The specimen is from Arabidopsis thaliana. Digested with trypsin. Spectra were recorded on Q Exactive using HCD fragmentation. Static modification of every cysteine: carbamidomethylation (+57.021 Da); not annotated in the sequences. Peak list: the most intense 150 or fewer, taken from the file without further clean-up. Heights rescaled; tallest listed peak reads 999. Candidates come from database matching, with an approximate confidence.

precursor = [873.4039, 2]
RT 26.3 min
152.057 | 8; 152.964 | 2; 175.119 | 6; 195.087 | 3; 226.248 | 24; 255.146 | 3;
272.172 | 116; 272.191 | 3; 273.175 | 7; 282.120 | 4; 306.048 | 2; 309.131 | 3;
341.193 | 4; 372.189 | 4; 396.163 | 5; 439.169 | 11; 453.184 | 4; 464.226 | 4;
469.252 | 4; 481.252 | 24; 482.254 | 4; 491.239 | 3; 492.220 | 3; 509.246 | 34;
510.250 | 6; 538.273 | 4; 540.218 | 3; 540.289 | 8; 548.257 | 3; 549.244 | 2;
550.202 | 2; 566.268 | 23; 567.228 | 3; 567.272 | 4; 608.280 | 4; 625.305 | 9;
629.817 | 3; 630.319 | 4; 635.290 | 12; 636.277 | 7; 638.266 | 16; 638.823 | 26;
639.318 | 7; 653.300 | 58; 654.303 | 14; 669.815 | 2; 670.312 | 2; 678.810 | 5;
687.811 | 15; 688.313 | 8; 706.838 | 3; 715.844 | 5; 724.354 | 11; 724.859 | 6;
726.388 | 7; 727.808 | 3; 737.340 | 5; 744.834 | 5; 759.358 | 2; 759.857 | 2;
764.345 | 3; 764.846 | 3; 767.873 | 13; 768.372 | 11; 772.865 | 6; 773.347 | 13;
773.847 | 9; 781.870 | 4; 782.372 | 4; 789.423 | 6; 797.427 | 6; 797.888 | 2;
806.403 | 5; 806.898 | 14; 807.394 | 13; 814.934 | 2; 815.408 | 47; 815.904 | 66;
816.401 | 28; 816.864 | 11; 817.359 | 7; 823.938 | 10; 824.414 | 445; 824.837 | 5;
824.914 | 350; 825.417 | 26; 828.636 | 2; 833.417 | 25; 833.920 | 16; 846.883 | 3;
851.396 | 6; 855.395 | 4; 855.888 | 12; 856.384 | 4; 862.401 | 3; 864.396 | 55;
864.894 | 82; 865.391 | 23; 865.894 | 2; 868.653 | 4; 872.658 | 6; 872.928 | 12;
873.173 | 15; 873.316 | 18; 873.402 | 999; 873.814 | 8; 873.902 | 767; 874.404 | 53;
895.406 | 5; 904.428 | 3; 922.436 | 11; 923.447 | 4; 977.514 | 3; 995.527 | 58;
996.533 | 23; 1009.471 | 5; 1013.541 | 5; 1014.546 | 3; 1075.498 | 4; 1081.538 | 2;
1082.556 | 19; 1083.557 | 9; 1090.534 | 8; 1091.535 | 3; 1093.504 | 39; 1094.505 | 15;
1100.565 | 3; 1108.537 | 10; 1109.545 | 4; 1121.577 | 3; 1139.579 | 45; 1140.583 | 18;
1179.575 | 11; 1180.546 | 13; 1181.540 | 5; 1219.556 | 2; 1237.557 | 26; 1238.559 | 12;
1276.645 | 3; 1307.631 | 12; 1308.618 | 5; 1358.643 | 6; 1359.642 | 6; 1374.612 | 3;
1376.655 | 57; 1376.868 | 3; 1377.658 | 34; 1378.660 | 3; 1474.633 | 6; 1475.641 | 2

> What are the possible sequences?
ISGNHGSPTASVAQS[Phospho]PR, secure, 99%

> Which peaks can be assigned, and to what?
175.119 → y1
272.172 → y2
439.169 → y3
567.228 → y4
638.266 → y5
737.340 → y6
895.406 → y8
1093.504 → y10
1180.546 → y11
1237.557 → y12
1374.612 → y13
687.811 → y13++
744.834 → y14++
773.347 → y15++
816.864 → y16++
372.189 → b4
509.246 → b5
566.268 → b6
653.300 → b7
851.396 → b9
922.436 → b10
1009.471 → b11
1108.537 → b12
1179.575 → b13
1307.631 → b14
1474.633 → b15
255.146 → y2-NH3
341.193 → y3-H3PO4
469.252 → y4-H3PO4
550.202 → y4-NH3
540.289 → y5-H3PO4
726.388 → y7-H3PO4
797.427 → y8-H3PO4
995.527 → y10-H3PO4
1075.498 → y10-H2O
1082.556 → y11-H3PO4
1139.579 → y12-H3PO4
1219.556 → y12-H2O
1276.645 → y13-H3PO4
638.823 → y13-H3PO4++
678.810 → y13-H2O++
724.354 → y15-H3PO4++
764.345 → y15-H2O++
767.873 → y16-H3PO4++
491.239 → b5-H2O
492.220 → b5-NH3
548.257 → b6-H2O
549.244 → b6-NH3
635.290 → b7-H2O
636.277 → b7-NH3
904.428 → b10-H2O
1090.534 → b12-H2O
1376.655 → b15-H3PO4
481.252 → a5
538.273 → a6
625.305 → a7
824.414 → precursor-H3PO4++
864.396 → precursor-H2O++
864.894 → precursor-NH3++
873.402 → precursor++
195.087 → int. HG
282.120 → int. HGS
309.131 → int. GNH
396.163 → int. SGNH
273.175 → y2 M+1
482.254 → a5 M+1
510.250 → b5 M+1
567.272 → b6 M+1
654.303 → b7 M+1
688.313 → y13++ M+1
724.859 → y15-H3PO4++ M+1
764.846 → y15-H2O++ M+1
768.372 → y16-H3PO4++ M+1
773.847 → y15++ M+1
817.359 → y16++ M+1
824.914 → precursor-H3PO4++ M+1
825.417 → precursor-H3PO4++ M+2
865.391 → precursor-NH3++ M+1
865.894 → precursor-NH3++ M+2
873.902 → precursor++ M+1
874.404 → precursor++ M+2
923.447 → b10 M+1
996.533 → y10-H3PO4 M+1
1083.557 → y11-H3PO4 M+1
1091.535 → b12-H2O M+1
1094.505 → y10 M+1
1109.545 → b12 M+1
1140.583 → y12-H3PO4 M+1
1181.540 → y11 M+1
1238.559 → y12 M+1
1377.658 → b15-H3PO4 M+1
1378.660 → b15-H3PO4 M+2
1475.641 → b15 M+1

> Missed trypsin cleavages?
Zero.

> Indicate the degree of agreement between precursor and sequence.
From the calculated m/z, 873.4020, an error of +2.2 ppm follows.